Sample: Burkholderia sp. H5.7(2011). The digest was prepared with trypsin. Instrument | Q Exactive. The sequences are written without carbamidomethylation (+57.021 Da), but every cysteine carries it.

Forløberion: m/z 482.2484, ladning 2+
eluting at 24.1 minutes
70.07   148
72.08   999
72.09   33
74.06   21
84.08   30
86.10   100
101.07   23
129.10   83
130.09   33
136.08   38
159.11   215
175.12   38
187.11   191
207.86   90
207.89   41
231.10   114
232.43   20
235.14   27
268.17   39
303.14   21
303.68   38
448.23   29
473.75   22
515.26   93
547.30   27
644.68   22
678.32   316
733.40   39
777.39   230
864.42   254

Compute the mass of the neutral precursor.
In daltons, 962.482, from (m/z − 1.00728) × 2.

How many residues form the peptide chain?
8 residues in total.

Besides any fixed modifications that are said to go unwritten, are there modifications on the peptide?
No modification to report.

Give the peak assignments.
231.10 -> y2+; 515.26 -> y4+; 678.32 -> y5+; 777.39 -> y6+; 864.42 -> y7+; 187.11 -> b2+; 733.40 -> b6+; 268.17 -> b3-H2O+; 159.11 -> a2+; 448.23 -> int. YRQ; 547.30 -> int. VYRQ; 70.07 -> immonium P; 72.08 -> immonium V; 101.07 -> immonium Q; 136.08 -> immonium Y

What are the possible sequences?
VSVYRQPD
Confidence in the match: almost certain

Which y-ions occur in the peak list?
y2, y4, y5, y6 and y7.